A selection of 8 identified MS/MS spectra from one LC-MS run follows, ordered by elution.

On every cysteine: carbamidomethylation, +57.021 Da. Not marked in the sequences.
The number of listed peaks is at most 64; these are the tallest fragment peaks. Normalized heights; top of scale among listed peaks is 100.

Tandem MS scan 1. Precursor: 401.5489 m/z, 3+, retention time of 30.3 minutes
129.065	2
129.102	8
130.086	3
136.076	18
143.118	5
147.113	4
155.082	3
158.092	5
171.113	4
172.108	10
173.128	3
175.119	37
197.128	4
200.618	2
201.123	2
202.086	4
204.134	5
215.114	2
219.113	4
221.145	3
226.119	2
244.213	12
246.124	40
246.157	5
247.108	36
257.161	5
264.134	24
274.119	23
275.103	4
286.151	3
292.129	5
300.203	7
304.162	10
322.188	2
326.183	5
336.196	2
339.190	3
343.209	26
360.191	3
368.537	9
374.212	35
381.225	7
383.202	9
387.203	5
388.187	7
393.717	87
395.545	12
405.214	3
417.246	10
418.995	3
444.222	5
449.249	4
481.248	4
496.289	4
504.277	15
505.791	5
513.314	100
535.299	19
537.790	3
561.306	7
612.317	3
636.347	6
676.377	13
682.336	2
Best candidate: QLRPGM[+15.9949]SLER
Probability: 99%
Ion assignments: y1-NH3 (158.092), y1 (175.119), y2-H2O (286.151), y2 (304.162), b3-NH3 (381.225), p-H2O 3+ (395.545), y3 (417.246), y8-CH4SO 2+ (449.249), y8 2+ (481.248), y4 (504.277), y9-CH4SO 2+ (505.791), b5-NH3 (535.299), y9 2+ (537.790), b6-NH3 (682.336)

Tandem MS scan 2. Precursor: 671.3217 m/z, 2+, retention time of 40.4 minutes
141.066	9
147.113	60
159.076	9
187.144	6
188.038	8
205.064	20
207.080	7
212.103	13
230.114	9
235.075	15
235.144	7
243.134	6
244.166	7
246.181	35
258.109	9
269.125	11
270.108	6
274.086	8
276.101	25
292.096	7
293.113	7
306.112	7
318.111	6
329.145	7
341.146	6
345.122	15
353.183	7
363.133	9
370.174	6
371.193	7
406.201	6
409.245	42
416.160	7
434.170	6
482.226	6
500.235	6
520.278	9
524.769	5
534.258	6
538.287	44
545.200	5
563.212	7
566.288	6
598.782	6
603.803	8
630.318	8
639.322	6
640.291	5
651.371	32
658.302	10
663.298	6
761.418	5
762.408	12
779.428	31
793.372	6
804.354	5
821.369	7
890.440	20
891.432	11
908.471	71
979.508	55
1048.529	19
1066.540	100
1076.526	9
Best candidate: AGM[+15.9949]SAEQIEYVK
Probability: 99%
Ion assignments: SA-H2O internal (141.066), y1 (147.113), SA internal (159.076), GM[+15.9949] internal (205.064), M[+15.9949]S-CO internal (207.080), b3-CH4SO (212.103), EQ-CO internal (230.114), M[+15.9949]S internal (235.075), IE internal (243.134), y2 (246.181), EQ internal (258.109), GM[+15.9949]S-H2O internal (274.086), b3 (276.101), GM[+15.9949]S internal (292.096), EY internal (293.113), M[+15.9949]SA internal (306.112), AEQ internal (329.145), b4-H2O (345.122), EQI-H2O internal (353.183), b4 (363.133), b5-CH4SO (370.174), EQI internal (371.193), y3 (409.245), b5-H2O (416.160), b5 (434.170), EQIE internal (500.235), y4-H2O (520.278), y9-H2O 2+ (524.769), QIEY internal (534.258), y4 (538.287), b6-H2O (545.200), b6 (563.212), y10-NH3 2+ (598.782), p-CH4SO 2+ (639.322), y5 (651.371), y6-H2O (761.418), y6-NH3 (762.408), y6 (779.428), b8 (804.354), y7 (908.471), y8 (979.508), y9-H2O (1048.529), y9 (1066.540)

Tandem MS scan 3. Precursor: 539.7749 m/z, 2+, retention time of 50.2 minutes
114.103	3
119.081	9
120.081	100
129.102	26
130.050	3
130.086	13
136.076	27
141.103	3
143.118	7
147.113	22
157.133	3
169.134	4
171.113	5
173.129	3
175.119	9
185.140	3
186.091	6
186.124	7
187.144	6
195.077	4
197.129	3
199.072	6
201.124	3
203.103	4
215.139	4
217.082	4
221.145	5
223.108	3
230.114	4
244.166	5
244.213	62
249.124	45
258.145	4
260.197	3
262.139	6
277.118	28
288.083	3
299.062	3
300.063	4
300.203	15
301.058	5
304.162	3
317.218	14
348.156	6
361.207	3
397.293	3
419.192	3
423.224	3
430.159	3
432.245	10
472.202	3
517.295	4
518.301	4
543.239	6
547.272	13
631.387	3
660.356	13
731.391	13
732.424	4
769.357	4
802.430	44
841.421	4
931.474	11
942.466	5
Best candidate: FEAAIDDGIK
Probability: 99%
Ion assignments: imm. F (120.081), y1-H2O (129.102), y1-NH3 (130.086), GI-CO internal (143.118), y1 (147.113), GI internal (171.113), a2 (249.124), y2 (260.197), b2 (277.118), DDG internal (288.083), y3 (317.218), b3 (348.156), b4 (419.192), y4 (432.245), y5 (547.272), y6 (660.356), y7 (731.391), y8 (802.430), y9 (931.474)

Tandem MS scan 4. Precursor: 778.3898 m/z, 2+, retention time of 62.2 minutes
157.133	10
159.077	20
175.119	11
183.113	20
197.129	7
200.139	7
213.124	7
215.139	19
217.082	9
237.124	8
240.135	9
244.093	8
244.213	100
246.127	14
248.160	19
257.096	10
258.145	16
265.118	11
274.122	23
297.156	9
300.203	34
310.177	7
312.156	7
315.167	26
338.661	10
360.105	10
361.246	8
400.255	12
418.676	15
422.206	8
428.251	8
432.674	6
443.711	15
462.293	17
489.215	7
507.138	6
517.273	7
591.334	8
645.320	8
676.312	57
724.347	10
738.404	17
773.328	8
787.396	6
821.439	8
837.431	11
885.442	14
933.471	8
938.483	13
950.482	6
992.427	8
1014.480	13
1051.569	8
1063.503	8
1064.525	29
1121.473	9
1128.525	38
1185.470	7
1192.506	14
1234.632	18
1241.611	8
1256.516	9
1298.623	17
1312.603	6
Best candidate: TGVGINEM[+15.9949]FETLTK
Probability: 99%
Ion assignments: b2 (159.077), b3-H2O (240.135), y2 (248.160), b3 (258.145), b4-H2O (297.156), b4 (315.167), y3 (361.246), a5 (400.255), b5 (428.251), y4 (462.293), y5 (591.334), y6 (738.404), y7-CH4SO (821.439), y7 (885.442), y8-CH4SO (950.482), y8 (1014.480), y9-CH4SO (1064.525), y9 (1128.525), y11-CH4SO (1234.632), y10 (1241.611), y11 (1298.623)

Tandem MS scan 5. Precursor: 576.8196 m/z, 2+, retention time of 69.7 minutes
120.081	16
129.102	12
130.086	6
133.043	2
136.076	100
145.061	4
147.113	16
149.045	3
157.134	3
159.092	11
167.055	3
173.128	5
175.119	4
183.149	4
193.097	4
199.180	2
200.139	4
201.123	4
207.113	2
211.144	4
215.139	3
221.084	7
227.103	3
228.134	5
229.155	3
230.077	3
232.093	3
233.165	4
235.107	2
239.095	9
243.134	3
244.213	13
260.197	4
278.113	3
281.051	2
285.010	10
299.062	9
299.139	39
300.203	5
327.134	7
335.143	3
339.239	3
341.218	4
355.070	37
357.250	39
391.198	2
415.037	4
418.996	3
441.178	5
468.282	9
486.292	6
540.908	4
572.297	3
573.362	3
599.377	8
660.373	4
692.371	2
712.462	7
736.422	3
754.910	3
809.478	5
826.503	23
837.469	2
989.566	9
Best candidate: YYNLLEPLK
Probability: 99%
Ion assignments: y1-H2O (129.102), y1-NH3 (130.086), imm. Y (136.076), y1 (147.113), PL-CO internal (183.149), NL-CO internal (200.139), PL internal (211.144), LE-CO internal (215.139), EP internal (227.103), NL internal (228.134), LE internal (243.134), y2 (260.197), YN internal (278.113), a2 (299.139), b2 (327.134), y3-H2O (339.239), NLL internal (341.218), y3 (357.250), YNL internal (391.198), b3 (441.178), y4-H2O (468.282), y4 (486.292), y5 (599.377), y6 (712.462), y7-NH3 (809.478), y7 (826.503), y8 (989.566)

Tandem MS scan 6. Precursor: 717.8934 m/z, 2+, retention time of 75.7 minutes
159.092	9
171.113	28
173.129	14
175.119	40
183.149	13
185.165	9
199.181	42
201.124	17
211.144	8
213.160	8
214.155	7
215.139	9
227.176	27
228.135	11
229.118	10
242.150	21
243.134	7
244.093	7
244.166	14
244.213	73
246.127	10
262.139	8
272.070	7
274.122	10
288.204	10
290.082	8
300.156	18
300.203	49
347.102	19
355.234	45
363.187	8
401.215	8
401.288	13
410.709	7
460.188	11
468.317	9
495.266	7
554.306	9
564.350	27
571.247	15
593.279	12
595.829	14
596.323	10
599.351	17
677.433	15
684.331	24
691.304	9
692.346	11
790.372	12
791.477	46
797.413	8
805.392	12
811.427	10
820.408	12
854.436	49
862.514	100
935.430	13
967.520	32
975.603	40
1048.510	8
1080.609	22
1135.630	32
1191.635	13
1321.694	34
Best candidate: IGECLANLYLIR
Probability: 99%
Ion assignments: b2 (171.113), y1 (175.119), y2 (288.204), b3 (300.156), GEC internal (347.102), y3 (401.288), b4 (460.188), y4 (564.350), y5 (677.433), y6 (791.477), y7 (862.514), y8 (975.603), y9 (1135.630), y11 (1321.694)
Probably mixed in: LIQLLGILGHDDK/2 at m/z 717.92, with b2 (227.176), y2 (262.139), b3 (355.234), b4 (468.317), y5 (571.247), y6 (684.331), y7 (797.413), y8 (854.436), y9 (967.520), y10 (1080.609)

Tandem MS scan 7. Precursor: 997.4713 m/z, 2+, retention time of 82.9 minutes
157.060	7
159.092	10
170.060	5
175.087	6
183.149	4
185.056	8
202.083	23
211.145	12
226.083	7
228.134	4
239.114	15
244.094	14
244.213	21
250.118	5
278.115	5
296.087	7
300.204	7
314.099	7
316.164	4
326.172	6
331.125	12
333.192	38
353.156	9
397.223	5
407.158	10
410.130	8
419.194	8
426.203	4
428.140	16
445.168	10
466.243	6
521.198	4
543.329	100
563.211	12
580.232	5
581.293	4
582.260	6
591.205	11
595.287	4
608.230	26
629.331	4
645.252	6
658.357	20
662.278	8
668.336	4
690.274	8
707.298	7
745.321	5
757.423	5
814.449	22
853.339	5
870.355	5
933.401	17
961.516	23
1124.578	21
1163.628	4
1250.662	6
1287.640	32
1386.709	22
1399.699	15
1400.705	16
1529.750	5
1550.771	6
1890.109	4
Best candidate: SNENYVYYFGVDPIWK
Probability: 99%
Ion assignments: imm. W (159.092), PI-CO internal (183.149), b2-NH3 (185.056), b2 (202.083), PI internal (211.145), NE-H2O internal (226.083), NE internal (244.094), NY-CO internal (250.118), NY internal (278.115), b3-NH3 (314.099), y2-NH3 (316.164), DPI internal (326.172), b3 (331.125), y2 (333.192), PIW internal (397.223), ENY internal (407.158), FGVD internal (419.194), YVY internal (426.203), b4-NH3 (428.140), b4 (445.168), NENY internal (521.198), y4 (543.329), a5 (580.232), b5-NH3 (591.205), b5 (608.230), y5 (658.357), b6-NH3 (690.274), b6 (707.298), y6 (757.423), y7 (814.449), b7-NH3 (853.339), b7 (870.355), y8 (961.516), y9 (1124.578), y10 (1287.640), y11 (1386.709)

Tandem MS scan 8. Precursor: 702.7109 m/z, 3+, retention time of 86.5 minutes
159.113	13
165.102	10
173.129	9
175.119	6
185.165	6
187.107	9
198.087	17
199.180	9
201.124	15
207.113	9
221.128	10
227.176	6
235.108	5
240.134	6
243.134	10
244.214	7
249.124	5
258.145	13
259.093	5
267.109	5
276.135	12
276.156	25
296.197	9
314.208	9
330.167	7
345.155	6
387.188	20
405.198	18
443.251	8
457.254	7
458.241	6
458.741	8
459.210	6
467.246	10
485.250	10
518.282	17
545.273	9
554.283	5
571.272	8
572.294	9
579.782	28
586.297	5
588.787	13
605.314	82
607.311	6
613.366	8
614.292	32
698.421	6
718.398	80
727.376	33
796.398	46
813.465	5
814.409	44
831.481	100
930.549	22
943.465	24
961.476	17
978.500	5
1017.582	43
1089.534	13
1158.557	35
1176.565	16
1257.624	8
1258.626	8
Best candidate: FTVHELSFQSVLLSLEEK
Probability: 99%
Ion assignments: SV-CO internal (159.113), TV-CO internal (173.129), SV internal (187.107), LL-CO internal (199.180), TV internal (201.124), SF-CO internal (207.113), a2 (221.128), LL internal (227.176), SF internal (235.108), EL internal (243.134), b2 (249.124), y2-H2O (258.145), EE internal (259.093), HE internal (267.109), FQ internal (276.135), y2 (276.156), LLS-H2O internal (296.197), LLS internal (314.208), ELS internal (330.167), y3-H2O (387.188), y3 (405.198), LSLE internal (443.251), a4 (457.254), SLEE internal (459.210), b4 (485.250), y4 (518.282), b9 2+ (545.273), b10-H2O 2+ (579.782), a5 (586.297), b10 2+ (588.787), y5 (605.314), b5 (614.292), y6 (718.398), b6 (727.376), b7-H2O (796.398), y7-H2O (813.465), b7 (814.409), y7 (831.481), y8 (930.549), b8-H2O (943.465), b8 (961.476), y9 (1017.582), b9 (1089.534), b10-H2O (1158.557), b10 (1176.565), b11-H2O (1257.624), b11-H2O M+1 (1258.626)

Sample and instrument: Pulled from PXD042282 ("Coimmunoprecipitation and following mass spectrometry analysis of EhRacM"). The sample was sourced from Entamoeba histolytica HM-1:IMSS. The study asks which proteins bind the Rho small GTPase EhRacM, a negative regulator of macropinocytosis in Entamoeba histolytica. HA-tagged EhRacM and an empty HA vector (mock) were expressed in trophozoites, crosslinked, and immunoprecipitated with anti-HA. Three independent co-IP pairs were analysed by shotgun proteomics. Experimental condition: strain: HM-1:IMSS; material: trophozoites; genotype: HA-EhRacM overexpression; treatment: DSP crosslinking; medium: BIS medium; extract: anti-HA co-immunoprecipitation eluate. enzyme=trypsin. Acquisition instrument: Orbitrap Fusion Lumos.